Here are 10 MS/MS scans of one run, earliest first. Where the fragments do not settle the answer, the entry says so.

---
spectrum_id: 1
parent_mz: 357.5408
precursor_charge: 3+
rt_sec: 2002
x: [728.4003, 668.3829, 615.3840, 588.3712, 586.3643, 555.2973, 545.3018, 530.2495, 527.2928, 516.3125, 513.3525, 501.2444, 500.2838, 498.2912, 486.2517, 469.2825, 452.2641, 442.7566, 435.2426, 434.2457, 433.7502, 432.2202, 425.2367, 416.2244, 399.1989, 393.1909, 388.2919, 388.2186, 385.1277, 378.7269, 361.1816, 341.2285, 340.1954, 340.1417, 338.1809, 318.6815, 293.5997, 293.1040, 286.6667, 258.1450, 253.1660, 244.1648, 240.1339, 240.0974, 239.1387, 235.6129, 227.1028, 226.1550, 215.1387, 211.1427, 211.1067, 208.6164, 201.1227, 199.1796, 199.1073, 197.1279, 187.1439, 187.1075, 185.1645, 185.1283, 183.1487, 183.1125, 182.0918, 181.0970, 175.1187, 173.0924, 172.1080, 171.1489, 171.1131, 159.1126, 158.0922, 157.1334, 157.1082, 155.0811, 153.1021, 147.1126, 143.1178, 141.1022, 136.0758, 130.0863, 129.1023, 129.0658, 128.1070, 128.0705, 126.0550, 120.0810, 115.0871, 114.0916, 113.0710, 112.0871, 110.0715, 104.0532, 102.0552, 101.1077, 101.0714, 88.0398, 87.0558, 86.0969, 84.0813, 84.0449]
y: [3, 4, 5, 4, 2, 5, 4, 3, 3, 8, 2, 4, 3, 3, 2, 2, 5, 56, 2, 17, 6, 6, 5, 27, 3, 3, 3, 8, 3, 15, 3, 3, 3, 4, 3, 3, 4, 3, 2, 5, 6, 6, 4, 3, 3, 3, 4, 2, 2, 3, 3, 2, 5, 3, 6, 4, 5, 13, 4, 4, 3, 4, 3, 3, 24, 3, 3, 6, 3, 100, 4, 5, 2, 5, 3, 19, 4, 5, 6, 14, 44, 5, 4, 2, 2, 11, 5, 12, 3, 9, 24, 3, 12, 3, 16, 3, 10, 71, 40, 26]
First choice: SVQALRPGSR
Probability correct: 0.98
Chemical formula: C44H79N17O14 | Calculated monoisotopic mass: 1069.5992 Da | Protein: Tenascin-R (Tnr, Q8BYI9) | Organism: Mus musculus
Fragment annotation:
* 159.1126 = a2
* 86.0969 = immonium L/I
* 442.7566 = y8^2+
* 416.2244 = y4
* 84.0449 = immonium Q-17
* 175.1187 = y1
* 434.2457 = y8-17^2+
* 101.0714 = immonium Q
* 378.7269 = y7^2+
* 187.1075 = b2
* 112.0871 = immonium R-17
* 433.7502 = y8-18^2+
* 157.1334 = int AL-28
* 155.0811 = int PG
* 555.2973 = y5-17
* 668.3829 = y6-17
* 158.0922 = y1-17
* 185.1283 = int AL
* 399.1989 = y4-17
* 341.2285 = int ALR
* 208.6164 = y4^2+
* 286.6667 = y5^2+
* 157.1082 = y1-18

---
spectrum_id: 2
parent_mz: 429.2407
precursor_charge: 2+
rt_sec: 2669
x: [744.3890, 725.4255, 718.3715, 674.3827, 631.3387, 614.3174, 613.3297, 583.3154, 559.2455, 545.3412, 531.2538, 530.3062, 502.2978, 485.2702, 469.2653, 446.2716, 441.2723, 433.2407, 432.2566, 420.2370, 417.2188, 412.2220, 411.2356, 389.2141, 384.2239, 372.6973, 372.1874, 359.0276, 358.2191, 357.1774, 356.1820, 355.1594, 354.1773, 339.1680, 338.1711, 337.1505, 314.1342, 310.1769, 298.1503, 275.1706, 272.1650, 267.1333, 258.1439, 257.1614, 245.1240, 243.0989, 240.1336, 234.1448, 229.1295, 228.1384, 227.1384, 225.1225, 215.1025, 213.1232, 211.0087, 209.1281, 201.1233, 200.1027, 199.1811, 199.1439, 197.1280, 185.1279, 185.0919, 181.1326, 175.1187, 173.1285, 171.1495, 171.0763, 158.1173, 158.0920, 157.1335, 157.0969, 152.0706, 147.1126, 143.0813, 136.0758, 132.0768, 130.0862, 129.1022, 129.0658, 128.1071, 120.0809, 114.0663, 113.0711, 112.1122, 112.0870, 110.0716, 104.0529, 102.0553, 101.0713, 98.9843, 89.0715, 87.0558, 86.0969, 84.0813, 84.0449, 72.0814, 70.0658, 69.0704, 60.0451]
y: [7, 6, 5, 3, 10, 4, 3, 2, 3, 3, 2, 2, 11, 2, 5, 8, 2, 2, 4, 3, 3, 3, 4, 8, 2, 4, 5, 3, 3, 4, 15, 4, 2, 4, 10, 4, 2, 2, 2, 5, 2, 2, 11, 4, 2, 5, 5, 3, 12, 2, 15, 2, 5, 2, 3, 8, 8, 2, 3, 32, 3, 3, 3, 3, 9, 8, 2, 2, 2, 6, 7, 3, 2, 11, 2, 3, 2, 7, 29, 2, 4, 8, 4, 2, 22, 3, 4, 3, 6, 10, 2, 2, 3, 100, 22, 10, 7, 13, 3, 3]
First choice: (+26.02)-LSELNQK
Probability correct: 0.85
Calculated monoisotopic mass: 856.4654 Da | Protein: Spectrin alpha chain, non-erythrocytic 1 (Sptan1, P16546) | Organism: Mus musculus
Fragment annotation:
* 86.0969 = immonium L/I
* 199.1439 = a2
* 129.1022 = y1-18
* 84.0813 = immonium K-17
* 112.1122 = a1
* 227.1384 = b2
* 356.1820 = b3
* 147.1126 = y1
* 258.1439 = y2-17
* 502.2978 = y4
* 101.0713 = immonium Q
* 84.0449 = immonium E-18
* 338.1711 = b3-18
* 631.3387 = y5
* 389.2141 = y3
* 209.1281 = b2-18
* 130.0862 = y1-17
* 102.0553 = immonium E
* 372.1874 = y3-17
* 469.2653 = b4
* 275.1706 = y2
* 718.3715 = y6
* 339.1680 = int ELN-18
* 257.1614 = y2-18
* 357.1774 = int ELN
* 614.3174 = y5-17
* 87.0558 = immonium N
* 60.0451 = immonium S
* 613.3297 = y5-18
* 420.2370 = precursor-18^2+
* 485.2702 = y4-17
* 441.2723 = a4

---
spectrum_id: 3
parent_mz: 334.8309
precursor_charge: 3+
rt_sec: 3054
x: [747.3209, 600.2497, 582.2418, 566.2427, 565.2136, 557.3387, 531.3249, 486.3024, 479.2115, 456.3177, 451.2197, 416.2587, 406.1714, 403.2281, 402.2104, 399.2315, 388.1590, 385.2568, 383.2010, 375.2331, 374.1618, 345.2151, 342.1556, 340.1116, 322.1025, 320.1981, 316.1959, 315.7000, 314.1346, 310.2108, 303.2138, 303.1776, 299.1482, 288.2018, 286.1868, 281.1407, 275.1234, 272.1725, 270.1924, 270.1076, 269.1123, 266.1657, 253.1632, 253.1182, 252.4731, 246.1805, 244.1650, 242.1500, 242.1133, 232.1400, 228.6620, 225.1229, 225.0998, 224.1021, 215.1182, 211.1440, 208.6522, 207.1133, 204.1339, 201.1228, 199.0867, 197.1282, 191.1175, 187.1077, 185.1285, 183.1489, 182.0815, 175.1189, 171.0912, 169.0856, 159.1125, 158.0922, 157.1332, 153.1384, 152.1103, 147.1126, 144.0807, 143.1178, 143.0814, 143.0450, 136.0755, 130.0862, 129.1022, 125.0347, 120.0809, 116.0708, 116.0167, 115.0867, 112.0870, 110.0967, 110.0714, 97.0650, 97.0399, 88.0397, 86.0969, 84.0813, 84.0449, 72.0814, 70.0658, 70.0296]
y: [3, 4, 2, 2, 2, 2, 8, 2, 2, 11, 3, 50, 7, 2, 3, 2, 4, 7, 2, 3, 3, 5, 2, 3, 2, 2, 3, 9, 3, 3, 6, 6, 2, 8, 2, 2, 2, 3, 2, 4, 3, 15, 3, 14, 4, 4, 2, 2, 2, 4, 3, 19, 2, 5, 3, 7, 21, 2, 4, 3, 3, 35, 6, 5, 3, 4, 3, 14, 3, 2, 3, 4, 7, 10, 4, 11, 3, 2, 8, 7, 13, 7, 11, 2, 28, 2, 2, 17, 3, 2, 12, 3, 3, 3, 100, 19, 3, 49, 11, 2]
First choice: IAAFGHHSY
Probability correct: 0.75
Fragment annotation:
* 86.0969 = immonium L/I
* 120.0809 = immonium F
* 136.0755 = immonium Y
* 110.0714 = immonium H
* 157.1332 = a2
* 406.1714 = y3
* 600.2497 = y5
* 388.1590 = y3-18
* 747.3209 = y6
* 269.1123 = y2
* 374.1618 = y6^2+
* 182.0815 = y1
* 185.1285 = b2
* 403.2281 = b4
* 479.2115 = int FGHH
* 342.1556 = int FGH
* 582.2418 = y5-18

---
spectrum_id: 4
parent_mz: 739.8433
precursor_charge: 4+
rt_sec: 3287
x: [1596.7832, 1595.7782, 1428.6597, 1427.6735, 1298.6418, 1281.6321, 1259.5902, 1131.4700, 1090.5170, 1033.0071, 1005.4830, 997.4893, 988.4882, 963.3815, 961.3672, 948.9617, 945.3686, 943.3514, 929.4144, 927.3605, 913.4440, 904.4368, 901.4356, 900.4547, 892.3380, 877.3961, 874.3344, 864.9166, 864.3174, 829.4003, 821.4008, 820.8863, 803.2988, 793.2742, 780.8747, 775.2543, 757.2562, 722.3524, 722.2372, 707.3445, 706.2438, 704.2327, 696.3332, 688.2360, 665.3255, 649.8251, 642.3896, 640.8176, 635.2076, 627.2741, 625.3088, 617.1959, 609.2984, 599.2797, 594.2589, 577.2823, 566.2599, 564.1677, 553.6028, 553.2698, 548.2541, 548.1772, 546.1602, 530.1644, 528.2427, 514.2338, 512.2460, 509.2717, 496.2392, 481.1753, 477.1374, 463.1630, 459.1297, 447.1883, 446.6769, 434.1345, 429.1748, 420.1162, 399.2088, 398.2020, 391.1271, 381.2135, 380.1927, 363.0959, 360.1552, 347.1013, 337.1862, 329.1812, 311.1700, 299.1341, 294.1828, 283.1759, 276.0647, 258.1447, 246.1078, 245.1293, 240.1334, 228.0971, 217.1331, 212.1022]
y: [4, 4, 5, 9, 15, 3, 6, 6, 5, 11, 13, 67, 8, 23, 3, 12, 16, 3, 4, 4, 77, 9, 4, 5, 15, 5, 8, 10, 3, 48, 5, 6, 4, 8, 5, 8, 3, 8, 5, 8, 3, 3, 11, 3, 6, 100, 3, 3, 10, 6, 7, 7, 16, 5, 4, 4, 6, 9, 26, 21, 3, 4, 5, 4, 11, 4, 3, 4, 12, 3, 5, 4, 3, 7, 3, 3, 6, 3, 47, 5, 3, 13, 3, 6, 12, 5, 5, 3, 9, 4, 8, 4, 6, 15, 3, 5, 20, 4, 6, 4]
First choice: VASASGGSC(+57.02)DAPAPAPFN(+0.98)HRPGSHLDSHR
Probability correct: 0.98
Chemical formula: C123H186N42O42S | Calculated monoisotopic mass: 2955.3430 Da
Fragment annotation:
* 649.8251 = y11^2+
* 913.4440 = y16^2+
* 997.4893 = y18^2+
* 829.4003 = y14^2+
* 399.2088 = y3
* 553.6028 = y14^3+ M+1
* 963.3815 = b11
* 553.2698 = y14^3+
* 240.1334 = b3-18
* 945.3686 = b11-18
* 609.2984 = y16^3+
* 892.3380 = b10
* 1298.6418 = y11
* 258.1447 = b3
* 1005.4830 = y9
* 948.9617 = y17^2+
* 360.1552 = int PFN(+0.98)
* 1033.0071 = y19^2+
* 528.2427 = int PAPFN(+0.98)
* 864.9166 = y15^2+
* 904.4368 = y16-18^2+
* 311.1700 = b4-18
* 988.4882 = y18-18^2+
* 707.3445 = y12^2+
* 874.3344 = b10-18
* 1131.4700 = b13
* 665.3255 = y18^3+
* 820.8863 = y14-17^2+
* 276.0647 = int C(+57.02)D
* 217.1331 = int PF-28
* 363.0959 = int SC(+57.02)D
* 398.2020 = b5-18
* 599.2797 = b8-18
* 347.1013 = int C(+57.02)DA
* 780.8747 = y13^2+
* 1090.5170 = y20^2+
* 337.1862 = int APAP
* 245.1293 = int PF
* 929.4144 = y27^3+
* 514.2338 = y4
* 228.0971 = int SAS-18
* 512.2460 = b7-18
* 329.1812 = b4
* 640.8176 = y11-18^2+
* 420.1162 = int GSC(+57.02)D
* 434.1345 = int SC(+57.02)DA
* 246.1078 = int SAS

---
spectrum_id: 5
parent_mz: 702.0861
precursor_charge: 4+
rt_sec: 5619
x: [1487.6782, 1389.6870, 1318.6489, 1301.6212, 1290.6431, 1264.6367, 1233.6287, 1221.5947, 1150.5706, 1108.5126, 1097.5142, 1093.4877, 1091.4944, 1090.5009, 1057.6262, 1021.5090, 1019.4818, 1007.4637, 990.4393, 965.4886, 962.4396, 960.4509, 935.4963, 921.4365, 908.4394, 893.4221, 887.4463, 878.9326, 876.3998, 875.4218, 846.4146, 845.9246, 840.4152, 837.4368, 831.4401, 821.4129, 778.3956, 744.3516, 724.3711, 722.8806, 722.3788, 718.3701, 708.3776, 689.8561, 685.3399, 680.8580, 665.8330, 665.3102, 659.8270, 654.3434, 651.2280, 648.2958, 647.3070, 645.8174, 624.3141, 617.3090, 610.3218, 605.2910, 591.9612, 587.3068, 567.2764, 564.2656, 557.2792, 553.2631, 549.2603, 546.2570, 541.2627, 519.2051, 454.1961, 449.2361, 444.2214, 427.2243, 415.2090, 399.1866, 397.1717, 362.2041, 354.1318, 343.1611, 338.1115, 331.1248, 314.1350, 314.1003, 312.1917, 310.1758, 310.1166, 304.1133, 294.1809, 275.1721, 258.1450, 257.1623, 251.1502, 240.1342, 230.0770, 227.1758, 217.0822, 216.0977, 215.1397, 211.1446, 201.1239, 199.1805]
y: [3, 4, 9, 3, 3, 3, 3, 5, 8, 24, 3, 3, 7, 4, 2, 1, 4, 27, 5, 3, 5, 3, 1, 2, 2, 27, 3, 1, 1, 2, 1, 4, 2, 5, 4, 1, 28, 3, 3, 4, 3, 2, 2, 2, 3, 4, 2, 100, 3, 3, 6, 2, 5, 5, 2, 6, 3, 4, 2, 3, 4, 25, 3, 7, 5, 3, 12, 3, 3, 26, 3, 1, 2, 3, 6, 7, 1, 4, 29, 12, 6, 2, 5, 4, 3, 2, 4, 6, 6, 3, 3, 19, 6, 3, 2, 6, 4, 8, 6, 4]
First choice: VGT(+79.97)PTDIHSEKELPITNDITDSSQK
Probability correct: 0.85
Lower-ranked matches: VGTPTDIHS(+79.97)EKELPITNDITDSSQK, probability 0.05
Chemical formula: C115H190N31O48P | Calculated monoisotopic mass: 2804.3117 Da | Protein: Ankyrin-2 (Ank2, Q8C8R3) | Organism: Mus musculus
Fragment annotation for the first candidate:
* 665.3102 = y6
* 338.1115 = b3
* 778.3956 = y7
* 893.4221 = y8
* 1007.4637 = y9
* 449.2361 = y4
* 564.2656 = y5
* 1108.5126 = y10
* 240.1342 = b3-98
* 541.2627 = int PITND
* 331.1248 = int TND
* 1318.6489 = y12
* 211.1446 = int LP
* 362.2041 = y3
* 1091.4944 = y10-17
* 553.2631 = b6-98
* 258.1450 = y2-17
* 275.1721 = y2
* 216.0977 = int TN
* 230.0770 = int ND
* 314.1350 = int PTD
* 990.4393 = y9-17
* 312.1917 = int PIT
* 1221.5947 = y11
* 215.1397 = int IT
* 294.1809 = int PIT-18
* 343.1611 = int NDI
* 1019.4818 = b10-98
* 1090.5009 = y10-18
* 659.8270 = y12^2+
* 546.2570 = y5-18
* 654.3434 = int PITNDI
* 965.4886 = b18-98^2+
* 251.1502 = int IH
* 310.1166 = a3
* 1301.6212 = y12-17
* 1487.6782 = b13
* 257.1623 = y2-18
* 304.1133 = int TDS
* 217.0822 = int TD
* 1021.5090 = y18^2+
* 876.3998 = y8-17

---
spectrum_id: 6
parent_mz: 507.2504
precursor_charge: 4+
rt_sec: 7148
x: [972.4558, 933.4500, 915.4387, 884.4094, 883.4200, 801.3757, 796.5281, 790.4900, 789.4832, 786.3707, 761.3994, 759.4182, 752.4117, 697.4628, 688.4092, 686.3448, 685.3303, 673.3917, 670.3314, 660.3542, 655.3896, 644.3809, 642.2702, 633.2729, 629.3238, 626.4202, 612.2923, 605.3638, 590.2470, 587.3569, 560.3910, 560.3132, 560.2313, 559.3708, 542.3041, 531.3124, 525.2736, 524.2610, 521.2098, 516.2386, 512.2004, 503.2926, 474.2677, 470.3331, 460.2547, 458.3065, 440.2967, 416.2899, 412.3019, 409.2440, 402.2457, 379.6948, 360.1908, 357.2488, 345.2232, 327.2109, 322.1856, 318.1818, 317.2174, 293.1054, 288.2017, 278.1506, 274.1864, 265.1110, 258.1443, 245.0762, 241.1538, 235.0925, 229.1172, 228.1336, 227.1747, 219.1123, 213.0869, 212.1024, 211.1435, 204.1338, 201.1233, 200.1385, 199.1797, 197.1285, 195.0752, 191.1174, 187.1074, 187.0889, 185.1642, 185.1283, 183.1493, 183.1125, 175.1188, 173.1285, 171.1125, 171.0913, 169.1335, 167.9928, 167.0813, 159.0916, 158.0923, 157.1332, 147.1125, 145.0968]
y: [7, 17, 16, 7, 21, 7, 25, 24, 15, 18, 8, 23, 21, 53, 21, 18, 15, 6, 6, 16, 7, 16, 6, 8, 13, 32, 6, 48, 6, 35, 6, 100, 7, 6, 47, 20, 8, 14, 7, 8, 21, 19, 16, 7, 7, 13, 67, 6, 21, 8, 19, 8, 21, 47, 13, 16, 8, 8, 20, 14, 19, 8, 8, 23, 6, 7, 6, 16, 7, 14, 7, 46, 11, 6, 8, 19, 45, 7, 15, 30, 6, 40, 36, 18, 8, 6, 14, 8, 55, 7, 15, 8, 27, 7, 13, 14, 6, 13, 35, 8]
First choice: (+42.01)-MHTTFEHDIQALGTQVR
Probability correct: 0.40
Fragment annotation:
* 560.3132 = y5
* 175.1188 = y1
* 542.3041 = y5-18
* 512.2004 = b8-18^2+
* 503.2926 = y4
* 402.2457 = y3
* 293.1054 = b2-18
* 274.1864 = y2
* 655.3896 = y6-18
* 521.2098 = b8^2+
* 158.0923 = y1-17
* 642.2702 = b5-18
* 673.3917 = y6

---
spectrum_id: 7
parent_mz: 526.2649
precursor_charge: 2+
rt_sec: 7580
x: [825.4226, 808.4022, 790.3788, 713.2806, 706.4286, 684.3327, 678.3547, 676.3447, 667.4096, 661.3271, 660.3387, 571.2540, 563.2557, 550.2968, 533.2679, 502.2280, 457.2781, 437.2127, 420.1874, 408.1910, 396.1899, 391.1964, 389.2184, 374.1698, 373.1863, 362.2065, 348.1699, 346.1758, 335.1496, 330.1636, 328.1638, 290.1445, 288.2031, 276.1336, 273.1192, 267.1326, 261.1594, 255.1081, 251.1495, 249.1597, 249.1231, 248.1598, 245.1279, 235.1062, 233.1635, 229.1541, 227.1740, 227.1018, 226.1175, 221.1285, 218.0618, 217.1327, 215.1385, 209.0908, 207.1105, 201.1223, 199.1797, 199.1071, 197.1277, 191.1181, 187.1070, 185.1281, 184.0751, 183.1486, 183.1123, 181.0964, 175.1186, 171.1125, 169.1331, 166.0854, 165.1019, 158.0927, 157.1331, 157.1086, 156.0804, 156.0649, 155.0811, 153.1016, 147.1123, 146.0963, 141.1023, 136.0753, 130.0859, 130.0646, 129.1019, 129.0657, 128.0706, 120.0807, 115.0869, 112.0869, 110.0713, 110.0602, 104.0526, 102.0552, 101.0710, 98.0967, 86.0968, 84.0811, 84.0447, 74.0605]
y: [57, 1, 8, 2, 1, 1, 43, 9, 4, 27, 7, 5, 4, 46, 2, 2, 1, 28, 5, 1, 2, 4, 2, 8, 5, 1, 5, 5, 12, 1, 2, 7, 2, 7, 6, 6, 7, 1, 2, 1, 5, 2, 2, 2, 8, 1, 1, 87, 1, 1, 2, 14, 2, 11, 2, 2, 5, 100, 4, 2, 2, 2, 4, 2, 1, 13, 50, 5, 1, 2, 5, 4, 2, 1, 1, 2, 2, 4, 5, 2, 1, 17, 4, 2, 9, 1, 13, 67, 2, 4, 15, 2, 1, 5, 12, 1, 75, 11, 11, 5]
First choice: (+26.02)-EAFQLFDR
Probability correct: 0.90
Calculated monoisotopic mass: 1050.5134 Da | Protein: Myosin light polypeptide 6 (Myl6, Q60605) | Organism: Mus musculus
Fragment annotation:
* 199.1071 = a2
* 227.1018 = b2
* 86.0968 = immonium L/I
* 120.0807 = immonium F
* 825.4226 = y6
* 175.1186 = y1
* 550.2968 = y4
* 678.3547 = y5
* 437.2127 = y3
* 661.3271 = y5-17
* 128.0706 = a1
* 101.0710 = immonium Q
* 209.0908 = b2-18
* 84.0447 = immonium E-18
* 374.1698 = b3
* 233.1635 = int LF-28
* 276.1336 = int FQ
* 660.3387 = y5-18
* 290.1445 = y2
* 261.1594 = int LF
* 273.1192 = y2-17
* 346.1758 = a3
* 102.0552 = immonium E
* 420.1874 = y3-17
* 158.0927 = y1-17
* 112.0869 = immonium R-17
* 502.2280 = b4
* 389.2184 = int FQL
* 156.0649 = b1
* 533.2679 = y4-17
* 808.4022 = y6-17
* 157.1086 = y1-18

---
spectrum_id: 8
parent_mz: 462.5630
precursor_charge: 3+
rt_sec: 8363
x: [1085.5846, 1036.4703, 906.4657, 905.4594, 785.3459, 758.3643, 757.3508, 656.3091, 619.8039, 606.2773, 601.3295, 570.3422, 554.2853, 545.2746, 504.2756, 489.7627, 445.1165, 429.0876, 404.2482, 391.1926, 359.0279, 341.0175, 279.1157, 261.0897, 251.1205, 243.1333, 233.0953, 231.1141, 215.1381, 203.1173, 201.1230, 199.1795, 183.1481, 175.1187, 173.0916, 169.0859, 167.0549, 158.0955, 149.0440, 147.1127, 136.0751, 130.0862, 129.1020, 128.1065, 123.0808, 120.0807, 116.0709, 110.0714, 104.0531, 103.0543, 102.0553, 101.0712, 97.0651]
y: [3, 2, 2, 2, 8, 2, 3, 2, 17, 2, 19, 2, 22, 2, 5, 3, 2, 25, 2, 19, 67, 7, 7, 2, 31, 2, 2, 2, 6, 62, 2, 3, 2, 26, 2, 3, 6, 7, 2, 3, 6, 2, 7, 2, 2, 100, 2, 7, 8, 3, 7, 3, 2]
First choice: FMELLEPLSER with a sodium ion in place of a proton (+21.982 Da) (unlocalised)
Probability correct: 0.90
Protein: Spectrin beta chain, non-erythrocytic 1 (Sptbn1, Q62261) | Organism: Mus musculus
Fragment annotation:
* 120.0807 = immonium F
* 251.1205 = a2
* 175.1187 = y1
* 554.2853 = y9^2+
* 601.3295 = y5
* 391.1926 = y3
* 619.8039 = y10^2+
* 104.0531 = immonium M
* 785.3459 = b6
* 102.0553 = immonium E
* 279.1157 = b2
* 215.1381 = int EL-28
* 504.2756 = y4
* 757.3508 = a6
* 489.7627 = y8^2+
* 201.1230 = int LS
* 545.2746 = y9-18^2+
* 261.0897 = int ME
* 243.1333 = int EL
* 233.0953 = int ME-28

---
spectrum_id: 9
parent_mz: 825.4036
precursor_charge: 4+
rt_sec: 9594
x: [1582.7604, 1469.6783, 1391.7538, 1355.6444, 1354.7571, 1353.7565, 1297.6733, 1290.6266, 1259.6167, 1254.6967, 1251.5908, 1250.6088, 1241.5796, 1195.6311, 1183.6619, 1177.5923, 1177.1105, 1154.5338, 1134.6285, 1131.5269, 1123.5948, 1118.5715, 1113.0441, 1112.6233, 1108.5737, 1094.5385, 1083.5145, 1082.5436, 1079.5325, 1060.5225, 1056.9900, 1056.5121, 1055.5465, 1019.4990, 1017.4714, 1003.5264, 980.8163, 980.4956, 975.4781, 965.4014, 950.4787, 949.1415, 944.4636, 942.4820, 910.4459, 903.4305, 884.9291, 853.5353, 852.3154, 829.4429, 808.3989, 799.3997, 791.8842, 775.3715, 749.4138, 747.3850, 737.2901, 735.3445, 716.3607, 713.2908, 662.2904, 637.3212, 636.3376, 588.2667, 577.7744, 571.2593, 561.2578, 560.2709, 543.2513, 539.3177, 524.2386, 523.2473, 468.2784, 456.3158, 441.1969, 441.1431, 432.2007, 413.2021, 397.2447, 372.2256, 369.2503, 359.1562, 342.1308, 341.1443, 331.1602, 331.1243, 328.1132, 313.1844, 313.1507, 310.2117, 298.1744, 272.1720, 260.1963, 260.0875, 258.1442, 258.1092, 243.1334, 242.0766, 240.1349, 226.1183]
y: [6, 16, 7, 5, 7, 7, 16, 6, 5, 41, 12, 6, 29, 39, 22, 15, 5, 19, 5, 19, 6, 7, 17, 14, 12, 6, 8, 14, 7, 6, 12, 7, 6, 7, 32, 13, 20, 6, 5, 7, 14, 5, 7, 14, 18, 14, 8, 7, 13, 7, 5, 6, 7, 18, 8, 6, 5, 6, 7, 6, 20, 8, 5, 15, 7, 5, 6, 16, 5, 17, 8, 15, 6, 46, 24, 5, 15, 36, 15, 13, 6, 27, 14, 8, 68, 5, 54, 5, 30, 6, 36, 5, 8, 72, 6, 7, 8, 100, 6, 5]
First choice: N(+0.98)SGVPDDIFKLDDLSVLDLSHNQLTEC(+57.02)PR
Probability correct: 0.85
Chemical formula: C141H224N38O51S | Calculated monoisotopic mass: 3297.5823 Da | Protein: Protein flightless-1 homolog (Flii, Q9JJ28) | Organism: Mus musculus
Fragment annotation:
* 242.0766 = b3-18
* 260.0875 = b3
* 331.1602 = a4
* 328.1132 = int PDD
* 1017.4714 = y8
* 1241.5796 = y10
* 359.1562 = b4
* 441.1969 = int PDDI
* 980.8163 = y25^3+
* 662.2904 = y5
* 1154.5338 = y9
* 775.3715 = y6
* 1113.0441 = y19^2+
* 1469.6783 = y12
* 432.2007 = y3
* 588.2667 = int PDDIF
* 342.1308 = b4-17
* 903.4305 = y7
* 341.1443 = b4-18
* 884.9291 = y15^2+
* 1056.5121 = y18^2+
* 716.3607 = int PDDIFK
* 791.8842 = y13^2+
* 577.7744 = y9^2+
* 799.3997 = b22^3+
* 735.3445 = y12^2+
* 1582.7604 = y13
* 1250.6088 = y21^2+
* 1177.1105 = y20^2+
* 272.1720 = y2

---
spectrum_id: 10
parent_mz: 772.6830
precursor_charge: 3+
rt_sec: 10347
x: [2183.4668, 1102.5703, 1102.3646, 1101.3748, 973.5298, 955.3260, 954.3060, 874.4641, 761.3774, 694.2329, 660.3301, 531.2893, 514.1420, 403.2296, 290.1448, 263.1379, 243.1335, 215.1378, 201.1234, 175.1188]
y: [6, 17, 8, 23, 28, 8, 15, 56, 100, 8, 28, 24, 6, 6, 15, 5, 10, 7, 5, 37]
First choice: N(+0.98)GDENYMEFLEVLTEQLDR
Probability correct: 0.90
Lower-ranked matches: NGDEN(+0.98)YMEFLEVLTEQLDR, probability 0.05
Chemical formula: C99H150N24O38S | Calculated monoisotopic mass: 2315.0264 Da | Protein: Solute carrier family 12 member 5 (Slc12a5, Q91V14) | Organism: Mus musculus
Fragment annotation for the first candidate:
* 761.3774 = y6
* 874.4641 = y7
* 175.1188 = y1
* 660.3301 = y5
* 973.5298 = y8
* 531.2893 = y4
* 1101.3748 = b9
* 1102.5703 = y9
* 954.3060 = b8
* 290.1448 = y2
* 243.1335 = int LE
* 694.2329 = b6
* 215.1378 = int LT
* 514.1420 = b5-17
* 403.2296 = y3

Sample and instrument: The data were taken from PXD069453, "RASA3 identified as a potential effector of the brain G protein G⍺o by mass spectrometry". Organism of origin: Mus musculus. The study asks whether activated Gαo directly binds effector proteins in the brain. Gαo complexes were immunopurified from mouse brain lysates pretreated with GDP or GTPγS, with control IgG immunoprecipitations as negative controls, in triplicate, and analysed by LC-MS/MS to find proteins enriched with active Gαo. Recorded for this sample: material: whole brain lysate immunoprecipitate; treatment: anti-Gαo IP, GTPγS; dose: 100 µM nucleotide; extract: gel plug in-gel tryptic digest. The peptides result from digestion with trypsin. Mass spectrometer used: Q Exactive Plus.